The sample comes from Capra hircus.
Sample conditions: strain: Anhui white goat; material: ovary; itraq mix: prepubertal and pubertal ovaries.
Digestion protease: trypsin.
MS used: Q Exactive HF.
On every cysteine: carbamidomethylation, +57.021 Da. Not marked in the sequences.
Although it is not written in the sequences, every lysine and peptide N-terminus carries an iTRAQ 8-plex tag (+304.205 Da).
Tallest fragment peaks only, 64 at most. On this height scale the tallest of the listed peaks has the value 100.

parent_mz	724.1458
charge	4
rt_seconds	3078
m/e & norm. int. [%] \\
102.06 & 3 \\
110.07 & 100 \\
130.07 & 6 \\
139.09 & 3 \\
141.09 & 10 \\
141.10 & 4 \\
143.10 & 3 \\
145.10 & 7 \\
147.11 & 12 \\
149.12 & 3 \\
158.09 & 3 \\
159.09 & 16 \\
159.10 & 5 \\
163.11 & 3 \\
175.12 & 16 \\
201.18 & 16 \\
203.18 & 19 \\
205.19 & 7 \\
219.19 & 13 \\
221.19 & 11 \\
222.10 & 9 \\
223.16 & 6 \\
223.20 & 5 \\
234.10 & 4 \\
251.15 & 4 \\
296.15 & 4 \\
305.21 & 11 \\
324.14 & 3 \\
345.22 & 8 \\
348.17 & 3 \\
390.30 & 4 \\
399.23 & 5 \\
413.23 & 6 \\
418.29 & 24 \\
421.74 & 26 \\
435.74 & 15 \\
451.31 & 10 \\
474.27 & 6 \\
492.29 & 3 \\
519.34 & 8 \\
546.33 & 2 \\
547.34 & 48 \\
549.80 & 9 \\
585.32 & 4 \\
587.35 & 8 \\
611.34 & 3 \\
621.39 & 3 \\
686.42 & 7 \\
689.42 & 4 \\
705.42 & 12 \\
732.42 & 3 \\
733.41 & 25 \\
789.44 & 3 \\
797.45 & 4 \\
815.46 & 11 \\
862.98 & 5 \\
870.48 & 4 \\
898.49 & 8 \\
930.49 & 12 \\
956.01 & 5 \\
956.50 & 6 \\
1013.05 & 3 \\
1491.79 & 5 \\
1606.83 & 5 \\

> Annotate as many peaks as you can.
* 102.06 = imm E
* 110.07 = imm H
* 158.09 = y1-NH3
* 159.09 = imm W
* 175.12 = y1
* 223.16 = internal-HL-CO
* 251.15 = internal-HL
* 296.15 = internal-WH-CO
* 324.14 = internal-WH
* 345.22 = y3
* 390.30 = a1
* 399.23 = y7-H2O^2
* 418.29 = b1
* 435.74 = b4^2
* 474.27 = y4
* 492.29 = b5^2
* 519.34 = a2
* 547.34 = b2
* 549.80 = b6^2
* 585.32 = b7^2
* 587.35 = y5
* 686.42 = y6
* 705.42 = a3
* 732.42 = y10^2
* 733.41 = b3
* 789.44 = y11^2
* 797.45 = y7-H2O
* 815.46 = y7
* 862.98 = y12^2
* 870.48 = b4
* 898.49 = y13^2
* 930.49 = y8
* 956.01 = y14^2

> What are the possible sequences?
IEWHLN(+0.98)AFNTKDEVIEAVR (prob. 99%)